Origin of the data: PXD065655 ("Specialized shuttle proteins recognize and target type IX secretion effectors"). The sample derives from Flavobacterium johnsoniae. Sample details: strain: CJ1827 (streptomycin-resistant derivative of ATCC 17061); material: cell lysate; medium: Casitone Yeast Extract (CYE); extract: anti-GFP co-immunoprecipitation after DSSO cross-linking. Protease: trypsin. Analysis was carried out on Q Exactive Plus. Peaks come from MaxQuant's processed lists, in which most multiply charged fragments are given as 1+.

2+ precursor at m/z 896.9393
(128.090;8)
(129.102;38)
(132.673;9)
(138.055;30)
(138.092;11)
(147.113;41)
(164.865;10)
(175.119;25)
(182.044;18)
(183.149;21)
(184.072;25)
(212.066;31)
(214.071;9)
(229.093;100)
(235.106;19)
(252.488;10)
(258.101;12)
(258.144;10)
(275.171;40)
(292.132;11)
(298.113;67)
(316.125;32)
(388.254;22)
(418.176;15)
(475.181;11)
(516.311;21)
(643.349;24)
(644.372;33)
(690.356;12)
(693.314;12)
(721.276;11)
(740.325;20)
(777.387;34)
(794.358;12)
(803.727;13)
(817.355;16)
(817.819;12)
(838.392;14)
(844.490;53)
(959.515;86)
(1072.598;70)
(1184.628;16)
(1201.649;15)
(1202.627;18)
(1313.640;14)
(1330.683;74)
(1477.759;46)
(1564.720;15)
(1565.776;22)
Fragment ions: 147.113 [y1 +K], 275.171 [y2 +Q], 388.254 [y3 +I], 516.311 [y4 +Q], 644.372 [y5 +Q], 844.490 [y7 +SL], 959.515 [y8 +D], 1072.598 [y9 +I], 1201.649 [y10 +E], 1330.683 [y11 +E], 1477.759 [y12 +F], 229.093 [b2 +NN], 316.125 [b3 +S], 721.276 [b6 +FEE], 129.102 [y1-H2O], 258.144 [y2-NH3], 212.066 [b2-NH3], 298.113 [b3-H2O], 235.106 [int SF]
Peptide matches:
1. NNSFEEIDSLQQIQK (prob. 99%)
Chemical formula: C76H121N21O29
Calculated monoisotopic mass: 1791.8639 Da
Precursor mass error: +0.1 ppm
Bonds covered: 12 of 14
Species: Flavobacterium johnsoniae
Measured neutral mass: 1791.864 Da
Order not shown by the fragments: S9-L10